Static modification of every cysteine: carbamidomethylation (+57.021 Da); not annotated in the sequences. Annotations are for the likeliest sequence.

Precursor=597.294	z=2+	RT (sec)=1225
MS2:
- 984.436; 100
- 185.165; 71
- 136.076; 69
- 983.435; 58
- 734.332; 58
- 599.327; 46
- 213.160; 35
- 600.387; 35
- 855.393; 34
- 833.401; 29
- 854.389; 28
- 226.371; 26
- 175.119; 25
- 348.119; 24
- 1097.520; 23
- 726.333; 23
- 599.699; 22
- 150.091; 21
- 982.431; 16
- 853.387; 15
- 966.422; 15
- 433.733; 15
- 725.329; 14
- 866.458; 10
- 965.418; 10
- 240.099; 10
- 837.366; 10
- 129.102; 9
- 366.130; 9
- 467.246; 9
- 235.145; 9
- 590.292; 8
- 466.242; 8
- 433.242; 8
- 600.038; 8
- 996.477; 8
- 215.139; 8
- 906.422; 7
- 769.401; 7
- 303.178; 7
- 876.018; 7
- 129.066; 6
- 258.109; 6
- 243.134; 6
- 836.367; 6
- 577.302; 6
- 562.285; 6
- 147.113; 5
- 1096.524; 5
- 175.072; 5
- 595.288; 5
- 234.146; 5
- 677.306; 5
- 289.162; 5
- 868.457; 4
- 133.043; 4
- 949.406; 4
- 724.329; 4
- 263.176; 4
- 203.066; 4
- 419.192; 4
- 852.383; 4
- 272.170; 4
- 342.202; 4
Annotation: {"175.119": "y1", "303.178": "y2", "466.242": "y3", "595.288": "y4", "724.329": "y5", "852.383": "y6", "213.160": "b2", "342.202": "b3", "185.165": "a2", "136.076": "immonium Y"}
Likeliest peptide: VLEQEEYQR (confidence 0.90)
Modified residues: none | Calculated monoisotopic mass: 1192.5724 Da | Backbone bonds with an ion: 7 of 8 | Protein's organism: Homo sapiens | Measured neutral mass: 1192.573 Da | Order not shown by the fragments: V1-L2

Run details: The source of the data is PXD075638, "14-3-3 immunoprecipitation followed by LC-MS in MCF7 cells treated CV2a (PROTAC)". organism=Homo sapiens. Sample details: strain: MCF7; material: cells; extract: pan-14-3-3 immunoprecipitation. Digestion of the proteins employed trypsin. Tandem mass spectra were obtained on Orbitrap Exploris 480 by means of HCD fragmentation.